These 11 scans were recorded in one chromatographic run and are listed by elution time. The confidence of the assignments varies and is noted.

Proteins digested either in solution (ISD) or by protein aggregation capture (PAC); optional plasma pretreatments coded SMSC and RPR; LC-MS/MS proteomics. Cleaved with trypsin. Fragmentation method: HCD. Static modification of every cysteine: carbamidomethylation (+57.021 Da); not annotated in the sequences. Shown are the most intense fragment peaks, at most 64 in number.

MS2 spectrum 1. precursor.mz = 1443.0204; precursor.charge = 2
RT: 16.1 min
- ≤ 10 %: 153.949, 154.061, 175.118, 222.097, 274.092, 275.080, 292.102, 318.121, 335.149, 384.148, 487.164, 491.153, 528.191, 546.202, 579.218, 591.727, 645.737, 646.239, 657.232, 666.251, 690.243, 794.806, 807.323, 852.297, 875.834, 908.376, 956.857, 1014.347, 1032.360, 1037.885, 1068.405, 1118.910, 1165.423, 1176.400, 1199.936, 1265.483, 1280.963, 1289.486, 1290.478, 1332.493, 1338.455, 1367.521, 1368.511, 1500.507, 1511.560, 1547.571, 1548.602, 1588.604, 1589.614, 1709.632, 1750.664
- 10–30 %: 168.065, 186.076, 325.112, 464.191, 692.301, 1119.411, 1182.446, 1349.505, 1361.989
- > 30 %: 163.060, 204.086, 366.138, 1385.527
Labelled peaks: y1 +R 175.118; y2 +C 335.149; y3 +E 464.191; y4 +D 579.218; y5 +I 692.301; y6 +D 807.323; y7 +T 908.376; y8 +C 1068.405; b2 +NC 275.080; b4 +TD 491.153; y2-NH3 318.121; oxonium HexNAc-2H2O 168.065; oxonium HexNAc-H2O 186.076; oxonium HexNAc 204.086; oxonium HexHexNAc 366.138; oxonium Hex2HexNAc 528.191; Y0^2 591.727; Y2^2 794.806; Y3^2 875.834; Y4^2 956.857; Y5^2 1037.885; Y0 1182.446; Y1 1385.527; Y2 1588.604; Y3 1750.664; Y2 iso1 1589.614
Leading candidate: NCTDIDECR with an N-glycan of about 1703 Da, composition not settled
Match confidence: 90%
Close rivals: n/a
Observed mass: 2884.026 Da

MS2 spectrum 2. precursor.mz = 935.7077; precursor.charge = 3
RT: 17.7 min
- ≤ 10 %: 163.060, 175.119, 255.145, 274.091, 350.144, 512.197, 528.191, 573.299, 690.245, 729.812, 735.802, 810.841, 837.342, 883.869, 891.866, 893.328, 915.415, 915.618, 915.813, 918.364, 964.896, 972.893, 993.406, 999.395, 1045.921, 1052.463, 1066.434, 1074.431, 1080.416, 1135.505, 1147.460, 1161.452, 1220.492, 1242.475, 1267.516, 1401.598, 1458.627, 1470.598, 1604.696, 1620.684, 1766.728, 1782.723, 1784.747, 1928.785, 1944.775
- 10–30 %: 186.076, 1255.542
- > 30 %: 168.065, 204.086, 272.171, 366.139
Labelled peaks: y1 +R 175.119; y2 +P 272.171; y5 +SVD 573.299; y2-NH3 255.145; oxonium HexNAc-2H2O 168.065; oxonium HexNAc-H2O 186.076; oxonium HexNAc 204.086; oxonium HexHexNAc 366.139; oxonium HexHexNAcFuc 512.197; oxonium Hex2HexNAc 528.191; Y2^2 729.812; Y3^2 810.841; Y4^2 891.866; Y5^2 972.893; Y0 1052.463; Y1 1255.542; Y1+Fuc 1401.598; Y2 1458.627; Y2+Fuc 1604.696; Y3 1620.684; Y4 1782.723; Y5 1944.775
Leading candidate: SYNDSVDPR carrying about 1753 Da of N-glycan of unsettled composition
Match confidence: 90%
Close rivals: n/a
Observed mass: 2804.101 Da

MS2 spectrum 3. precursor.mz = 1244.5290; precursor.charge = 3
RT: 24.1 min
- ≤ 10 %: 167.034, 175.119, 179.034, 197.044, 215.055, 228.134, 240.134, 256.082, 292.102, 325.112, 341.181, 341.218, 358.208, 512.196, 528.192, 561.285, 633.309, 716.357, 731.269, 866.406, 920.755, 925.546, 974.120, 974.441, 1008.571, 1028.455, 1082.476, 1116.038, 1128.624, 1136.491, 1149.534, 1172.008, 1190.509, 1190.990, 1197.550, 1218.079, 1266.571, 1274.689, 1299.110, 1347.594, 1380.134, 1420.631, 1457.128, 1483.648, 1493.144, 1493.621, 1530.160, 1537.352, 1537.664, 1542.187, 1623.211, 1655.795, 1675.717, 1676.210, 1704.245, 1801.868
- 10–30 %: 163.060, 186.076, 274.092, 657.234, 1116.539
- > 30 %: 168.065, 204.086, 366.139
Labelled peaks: no ion series assigned
Leading candidate: unidentified
Observed mass: 3730.565 Da

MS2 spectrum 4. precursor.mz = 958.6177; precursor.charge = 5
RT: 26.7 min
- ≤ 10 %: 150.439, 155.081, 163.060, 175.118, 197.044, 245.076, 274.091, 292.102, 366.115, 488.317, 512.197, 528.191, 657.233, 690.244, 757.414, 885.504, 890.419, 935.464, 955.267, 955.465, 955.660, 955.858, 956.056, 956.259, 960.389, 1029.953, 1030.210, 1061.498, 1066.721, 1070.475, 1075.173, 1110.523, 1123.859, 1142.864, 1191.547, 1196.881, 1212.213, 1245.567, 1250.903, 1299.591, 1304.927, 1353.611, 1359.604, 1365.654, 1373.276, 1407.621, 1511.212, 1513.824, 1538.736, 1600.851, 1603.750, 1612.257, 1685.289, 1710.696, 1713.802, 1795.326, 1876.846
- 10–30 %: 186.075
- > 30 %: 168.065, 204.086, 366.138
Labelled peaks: no ion series assigned
Leading candidate: none found
Observed mass: 4788.052 Da

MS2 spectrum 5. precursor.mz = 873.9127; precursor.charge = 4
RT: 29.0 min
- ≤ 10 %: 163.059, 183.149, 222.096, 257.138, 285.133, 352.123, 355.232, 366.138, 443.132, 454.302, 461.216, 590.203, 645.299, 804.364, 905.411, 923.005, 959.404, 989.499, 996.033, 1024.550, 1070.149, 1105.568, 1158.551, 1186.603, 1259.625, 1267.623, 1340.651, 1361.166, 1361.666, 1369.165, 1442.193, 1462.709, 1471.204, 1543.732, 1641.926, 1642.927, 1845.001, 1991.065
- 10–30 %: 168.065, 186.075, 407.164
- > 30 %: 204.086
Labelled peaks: no ion series assigned
Leading candidate: no confident match
Observed mass: 3491.622 Da

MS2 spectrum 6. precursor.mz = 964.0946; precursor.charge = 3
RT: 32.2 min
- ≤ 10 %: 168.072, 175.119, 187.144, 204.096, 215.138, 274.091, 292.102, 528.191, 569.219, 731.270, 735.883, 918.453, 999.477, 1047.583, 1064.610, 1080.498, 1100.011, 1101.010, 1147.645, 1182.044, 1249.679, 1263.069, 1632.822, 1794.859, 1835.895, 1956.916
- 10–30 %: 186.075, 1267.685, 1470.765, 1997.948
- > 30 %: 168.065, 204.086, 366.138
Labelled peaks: y1 +R 175.119; b2 +TL 215.138; a2 187.144; oxonium HexNAc-2H2O 168.065; oxonium HexNAc-H2O 186.075; oxonium HexNAc 204.086; oxonium HexHexNAc 366.138; oxonium Hex2HexNAc 528.191; Y2^2 735.883; Y0 1064.610; Y1 1267.685; Y2 1470.765; Y3 1632.822; Y4 1794.859; Y5 1956.916
Leading candidate: TLTLFNVTR plus an N-glycan near 1826 Da; its composition is open
Match confidence: 90%
Close rivals: n/a
Observed mass: 2889.262 Da

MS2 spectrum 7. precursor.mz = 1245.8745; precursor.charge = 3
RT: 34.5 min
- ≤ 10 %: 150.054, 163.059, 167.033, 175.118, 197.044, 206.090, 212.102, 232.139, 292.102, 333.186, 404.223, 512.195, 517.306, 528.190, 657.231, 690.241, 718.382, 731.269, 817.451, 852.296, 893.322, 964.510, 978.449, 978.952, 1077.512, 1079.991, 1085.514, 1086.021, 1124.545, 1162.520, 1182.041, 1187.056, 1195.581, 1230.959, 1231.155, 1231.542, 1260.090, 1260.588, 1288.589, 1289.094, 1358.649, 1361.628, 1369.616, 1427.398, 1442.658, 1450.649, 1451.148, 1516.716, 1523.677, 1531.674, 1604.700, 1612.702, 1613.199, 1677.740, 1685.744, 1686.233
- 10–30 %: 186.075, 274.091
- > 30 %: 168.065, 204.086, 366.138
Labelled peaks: y1 +R 175.118; y2 +G 232.139; y3 +T 333.186; y4 +A 404.223; y5 +L 517.306; y7 +SN 718.382; y8 +V 817.451; y9 +F 964.510; y10 +C 1124.545; y11 +A 1195.581; y12 +Y 1358.649; y14 +GT 1516.716; y18^2 978.449; y13-NH3 1442.658; oxonium HexNAc-2H2O 168.065; oxonium HexNAc-H2O 186.075; oxonium HexNAc 204.086; oxonium HexHexNAc 366.138; oxonium HexHexNAcFuc 512.195; oxonium Hex2HexNAc 528.190; Y0^2 1085.514; Y1^2 1187.056; Y1+Fuc^2 1260.090; Y2^2 1288.589; Y2+Fuc^2 1361.628; Y3^2 1369.616; Y4^2 1450.649; Y5^2 1531.674; internal PN 212.102; y18^2 iso1 978.952; Y0^2 iso1 1086.021; Y1+Fuc^2 iso1 1260.588; Y2^2 iso1 1289.094; Y4^2 iso1 1451.148
Leading candidate: ITPNNNGTYACFVSNLATGR, glycosylated (about 1566 Da of glycan, composition uncertain)
Match confidence: 90%
Close rivals: n/a
Observed mass: 3734.602 Da

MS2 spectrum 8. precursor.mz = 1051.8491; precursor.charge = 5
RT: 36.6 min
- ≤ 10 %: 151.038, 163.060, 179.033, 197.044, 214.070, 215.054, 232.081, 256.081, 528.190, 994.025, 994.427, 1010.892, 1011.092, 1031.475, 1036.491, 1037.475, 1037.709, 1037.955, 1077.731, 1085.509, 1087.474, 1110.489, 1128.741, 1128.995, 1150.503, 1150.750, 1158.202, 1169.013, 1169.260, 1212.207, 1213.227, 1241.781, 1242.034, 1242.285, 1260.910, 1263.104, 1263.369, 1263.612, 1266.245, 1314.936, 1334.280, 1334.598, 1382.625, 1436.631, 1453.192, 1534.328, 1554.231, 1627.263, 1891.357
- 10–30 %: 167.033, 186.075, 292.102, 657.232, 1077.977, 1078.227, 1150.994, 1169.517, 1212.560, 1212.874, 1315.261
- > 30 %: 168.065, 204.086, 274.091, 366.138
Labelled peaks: no ion series assigned
Leading candidate: unidentified
Observed mass: 5254.209 Da

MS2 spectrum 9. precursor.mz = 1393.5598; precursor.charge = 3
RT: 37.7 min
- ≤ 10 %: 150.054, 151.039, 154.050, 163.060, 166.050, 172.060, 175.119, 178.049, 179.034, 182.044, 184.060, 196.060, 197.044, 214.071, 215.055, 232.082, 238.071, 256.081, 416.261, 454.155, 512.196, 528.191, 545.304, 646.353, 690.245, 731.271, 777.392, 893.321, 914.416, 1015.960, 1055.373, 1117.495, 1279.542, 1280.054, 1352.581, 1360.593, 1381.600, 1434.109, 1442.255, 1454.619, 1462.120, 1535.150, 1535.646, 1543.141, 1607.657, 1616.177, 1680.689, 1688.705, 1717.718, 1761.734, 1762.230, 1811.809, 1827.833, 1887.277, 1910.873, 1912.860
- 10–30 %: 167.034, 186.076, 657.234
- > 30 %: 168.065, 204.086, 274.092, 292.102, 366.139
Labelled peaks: y1 +R 175.119; y3 +QI 416.261; y4 +E 545.304; y5 +T 646.353; y6 +M 777.392; oxonium HexNAc-2H2O 168.065; oxonium HexNAc-H2O 186.076; oxonium HexNAc 204.086; oxonium NeuAc-H2O 274.092; oxonium NeuAc 292.102; oxonium HexHexNAc 366.139; oxonium HexHexNAcFuc 512.196; oxonium Hex2HexNAc 528.191; oxonium HexHexNAcNeuAc 657.234; Y0^2 914.416; Y1^2 1015.960; Y2^2 1117.495; Y4^2 1279.542; Y0 1827.833; Y4^2 iso1 1280.054
Leading candidate: GTFTDCALAN[Glycan:HexNAc4Hex5Fuc1NeuAc2]MTEQIR
Match confidence: 90%
Close rivals: n/a
Error: -0.5 ppm
Explained intensity: 78%
Backbone bonds with an ion: 5 of 15
Observed mass: 4177.658 Da

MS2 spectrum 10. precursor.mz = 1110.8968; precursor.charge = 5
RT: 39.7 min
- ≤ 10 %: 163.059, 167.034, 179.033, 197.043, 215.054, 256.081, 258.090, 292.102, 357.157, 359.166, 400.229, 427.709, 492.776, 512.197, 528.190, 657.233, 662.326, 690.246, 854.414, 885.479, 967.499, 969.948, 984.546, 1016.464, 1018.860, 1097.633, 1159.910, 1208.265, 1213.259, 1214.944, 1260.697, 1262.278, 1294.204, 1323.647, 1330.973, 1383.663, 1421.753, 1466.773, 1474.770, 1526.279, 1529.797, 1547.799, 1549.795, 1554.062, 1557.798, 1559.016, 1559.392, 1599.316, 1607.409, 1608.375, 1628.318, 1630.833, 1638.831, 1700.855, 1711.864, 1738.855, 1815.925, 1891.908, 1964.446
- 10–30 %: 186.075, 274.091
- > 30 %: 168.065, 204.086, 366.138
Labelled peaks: b3 +RSD 359.166; b8 885.479; b9 +V 984.546; b9^2 492.776; b10 +L 1097.633; b11 +Y 1260.697; b14 +GPD 1529.797; oxonium HexNAc-2H2O 168.065; oxonium HexNAc-H2O 186.075; oxonium HexNAc 204.086; oxonium HexHexNAc 366.138; oxonium HexHexNAcFuc 512.197; oxonium Hex2HexNAc 528.190; Y1^2 1526.279; Y1+Fuc^2 1599.316; Y2+Fuc^2 1700.855
Leading candidate: RSDSVILNVLYGPDAPTISPLNTSYR carrying about 2702 Da of N-glycan of unsettled composition
Match confidence: 90%
Close rivals: n/a
Observed mass: 5549.448 Da

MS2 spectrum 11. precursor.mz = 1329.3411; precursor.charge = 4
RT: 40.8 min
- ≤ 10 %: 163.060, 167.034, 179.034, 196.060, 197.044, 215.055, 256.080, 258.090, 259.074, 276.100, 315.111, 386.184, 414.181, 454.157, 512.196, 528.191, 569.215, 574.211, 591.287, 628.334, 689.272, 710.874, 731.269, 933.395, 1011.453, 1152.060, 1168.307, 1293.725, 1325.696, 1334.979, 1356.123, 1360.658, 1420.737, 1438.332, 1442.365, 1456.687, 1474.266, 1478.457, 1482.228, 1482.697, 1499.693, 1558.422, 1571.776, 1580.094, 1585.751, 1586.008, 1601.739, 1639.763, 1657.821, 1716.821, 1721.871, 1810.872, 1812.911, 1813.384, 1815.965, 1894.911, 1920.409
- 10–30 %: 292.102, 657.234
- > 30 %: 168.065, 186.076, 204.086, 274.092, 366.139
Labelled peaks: no ion series assigned
Leading candidate: none found
Observed mass: 5313.335 Da